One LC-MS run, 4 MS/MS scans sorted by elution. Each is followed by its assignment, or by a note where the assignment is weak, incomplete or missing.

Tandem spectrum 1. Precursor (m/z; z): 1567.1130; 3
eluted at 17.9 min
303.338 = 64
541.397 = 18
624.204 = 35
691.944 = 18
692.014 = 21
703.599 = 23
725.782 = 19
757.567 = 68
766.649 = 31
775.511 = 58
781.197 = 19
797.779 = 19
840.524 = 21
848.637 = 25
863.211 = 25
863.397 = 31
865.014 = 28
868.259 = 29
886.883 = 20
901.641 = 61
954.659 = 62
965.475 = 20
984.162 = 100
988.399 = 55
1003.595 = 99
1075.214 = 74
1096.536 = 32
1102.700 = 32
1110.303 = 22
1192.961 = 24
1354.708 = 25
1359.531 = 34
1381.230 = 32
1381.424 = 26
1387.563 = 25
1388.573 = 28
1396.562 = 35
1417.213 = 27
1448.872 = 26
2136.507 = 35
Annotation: no ion series assigned
Sequences that fit: no confident match

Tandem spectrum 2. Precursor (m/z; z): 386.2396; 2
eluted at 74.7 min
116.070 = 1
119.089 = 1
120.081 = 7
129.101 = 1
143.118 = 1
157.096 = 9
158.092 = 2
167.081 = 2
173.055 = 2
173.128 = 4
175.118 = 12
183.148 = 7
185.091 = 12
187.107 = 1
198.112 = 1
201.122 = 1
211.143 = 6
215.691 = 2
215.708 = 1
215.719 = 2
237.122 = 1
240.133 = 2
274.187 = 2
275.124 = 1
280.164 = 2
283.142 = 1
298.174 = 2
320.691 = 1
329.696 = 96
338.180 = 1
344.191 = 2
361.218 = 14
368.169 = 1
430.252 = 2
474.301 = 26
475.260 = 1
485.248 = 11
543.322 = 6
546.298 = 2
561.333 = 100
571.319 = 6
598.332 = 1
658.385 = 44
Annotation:
175.118,y1
274.187,y2
361.218,y3
474.301,y4
561.333,y5
658.385,y6
329.696,y6^2
211.143,b2
298.174,b3
158.092,y1-NH3
344.191,y3-NH3
543.322,y5-H2O
320.691,y6-H2O^2
280.164,b3-H2O
183.148,a2
157.096,internal-PS-CO
167.081,internal-PS-H2O
173.128,internal-SL-CO
185.091,internal-PS
187.107,internal-SV
201.122,internal-SL
Sequences that fit:
* LPSLSVR (confidence 0.95)
Formula: C34H62N10O10
Source protein: Polycystic kidney disease protein 1-like 1 (PKD1L1, A0A2B4SPA5)
Location: 260-266

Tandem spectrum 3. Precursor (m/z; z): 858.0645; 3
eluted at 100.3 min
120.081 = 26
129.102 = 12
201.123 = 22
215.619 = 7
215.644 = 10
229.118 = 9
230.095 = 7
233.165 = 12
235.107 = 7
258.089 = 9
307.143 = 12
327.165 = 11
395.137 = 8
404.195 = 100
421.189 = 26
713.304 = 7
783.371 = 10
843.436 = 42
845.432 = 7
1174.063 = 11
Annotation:
307.143,y2
404.195,y3
843.436,y7
421.189,b3
129.102,y1-H2O
233.165,a2
230.095,internal-PC[+57.0215]-CO
235.107,internal-YA
258.089,internal-PC[+57.0215]
327.165,internal-QPT
395.137,internal-C[+57.0215]YA
713.304,internal-PC[+57.0215]NVNQ
120.081,imm(F)
Sequences that fit:
* FIC[+57.0215]YAQFSPC[+57.0215]NVNQPTQIPC[+57.0215]K (confidence 0.60)
* something else (confidence 0.40)

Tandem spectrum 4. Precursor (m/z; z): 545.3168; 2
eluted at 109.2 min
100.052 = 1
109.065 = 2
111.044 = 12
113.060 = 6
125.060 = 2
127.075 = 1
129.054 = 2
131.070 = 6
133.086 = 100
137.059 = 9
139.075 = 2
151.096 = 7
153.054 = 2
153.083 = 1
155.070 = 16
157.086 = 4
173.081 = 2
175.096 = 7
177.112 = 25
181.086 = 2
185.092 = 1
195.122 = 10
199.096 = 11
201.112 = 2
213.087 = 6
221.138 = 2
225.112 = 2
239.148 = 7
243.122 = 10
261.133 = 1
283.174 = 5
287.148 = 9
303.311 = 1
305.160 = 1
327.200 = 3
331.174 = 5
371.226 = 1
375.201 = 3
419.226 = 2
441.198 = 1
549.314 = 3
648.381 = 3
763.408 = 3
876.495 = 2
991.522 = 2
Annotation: no ion series assigned
Sequences that fit: not identified

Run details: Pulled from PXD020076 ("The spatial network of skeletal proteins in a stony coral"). Organism: Stylophora pistillata. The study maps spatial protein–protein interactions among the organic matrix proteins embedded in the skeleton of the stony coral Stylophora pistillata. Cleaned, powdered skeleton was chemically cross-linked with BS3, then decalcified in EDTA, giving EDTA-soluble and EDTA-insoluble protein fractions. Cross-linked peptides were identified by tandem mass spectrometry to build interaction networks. The sample: material: skeleton (cleaned skeletal powder); treatment: BS3 cross-linking; extract: EDTA-soluble skeletal organic matrix. Digestion of the proteins employed trypsin. Which instrument? Q Exactive HF.